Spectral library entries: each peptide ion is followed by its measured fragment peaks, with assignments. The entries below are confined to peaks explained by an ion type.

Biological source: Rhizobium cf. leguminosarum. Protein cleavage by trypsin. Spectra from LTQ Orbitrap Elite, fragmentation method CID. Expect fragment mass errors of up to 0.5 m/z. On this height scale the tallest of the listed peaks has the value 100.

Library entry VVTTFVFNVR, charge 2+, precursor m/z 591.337
(383.03, 12) "b4-H2O"
(492.05, 29) "y8 2+"
(530.18, 17) "b5-H2O"
(535.15, 45) "y4"
(536.11, 7) "y4 isotope"
(548.18, 31) "b5"
(549.11, 12) "b5 isotope"
(582.17, 100) "precursor-H2O 2+"
(616.19, 10) "y5-H2O"
(629.33, 9) "b6-H2O"
(634.27, 43) "y5"
(647.26, 13) "b6"
(781.28, 26) "y6"
(794.34, 8) "b7"
(882.39, 13) "y7"
(883.35, 6) "y7 isotope"
(983.37, 57) "y8"
(984.37, 35) "y8 isotope"
Confidence: secure, 99%

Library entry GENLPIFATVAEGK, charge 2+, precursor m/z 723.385
(300.86, 10) "b3"
(332.94, 2) "y3"
(386.00, 16) "a4 or y4-H2O"
(404.05, 2) "y4"
(414.01, 19) "b4"
(415.00, 3) "b4 isotope"
(503.09, 2) "y5"
(516.60, 7) "y10 2+"
(604.11, 6) "y6"
(605.27, 2) "y6 isotope"
(624.19, 5) "b6"
(630.28, 3) "y12 2+"
(675.25, 8) "y7"
(771.25, 4) "b7"
(822.32, 10) "y8"
(825.20, 2) "b8-NH3"
(842.26, 3) "b8"
(935.36, 3) "y9"
(936.20, 2) "y9 isotope"
(943.40, 2) "b9"
(1032.45, 100) "y10"
(1033.41, 34) "y10 isotope"
(1042.42, 3) "b10"
(1043.53, 2) "b10 isotope"
(1145.55, 5) "y11"
Confidence: secure, 99%

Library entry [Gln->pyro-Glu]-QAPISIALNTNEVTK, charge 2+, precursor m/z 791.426
(365.07, 17) "a4"
(393.08, 30) "b4"
(462.09, 32) "b5-H2O"
(575.18, 54) "b6-H2O"
(593.27, 21) "b6"
(664.27, 68) "b7"
(665.29, 13) "b7 isotope"
(691.22, 22) "y6"
(700.32, 35) "y13 2+"
(777.37, 29) "b8"
(778.31, 10) "b8 isotope"
(782.27, 13) "precursor-H2O 2+"
(805.33, 54) "y7"
(806.35, 17) "y7 isotope"
(900.38, 27) "y8-H2O"
(901.27, 16) "y8-H2O isotope"
(918.35, 42) "y8"
(989.45, 100) "y9"
(990.44, 36) "y9 isotope"
(992.53, 10) "b10"
(1189.57, 32) "y11"
(1334.65, 17) "b13"
(1335.55, 13) "b13 isotope"
Confidence: secure, 99%

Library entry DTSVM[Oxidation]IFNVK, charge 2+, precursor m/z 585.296
(285.92, 23) "b3-H2O"
(360.04, 25) "y3"
(477.17, 36) "y8 2+"
(507.08, 38) "y4"
(508.09, 9) "y4 isotope"
(550.09, 12) "b5"
(576.18, 100) "precursor-H2O 2+"
(603.24, 10) "y5-NH3"
(620.21, 24) "y5"
(645.20, 11) "b6-H2O"
(663.12, 16) "b6"
(767.28, 61) "y6"
(768.28, 12) "y6 isotope"
(792.27, 9) "b7-H2O"
(810.19, 11) "b7"
(866.22, 13) "y7"
(924.30, 11) "b8"
(953.38, 21) "y8"
Confidence: secure, 99%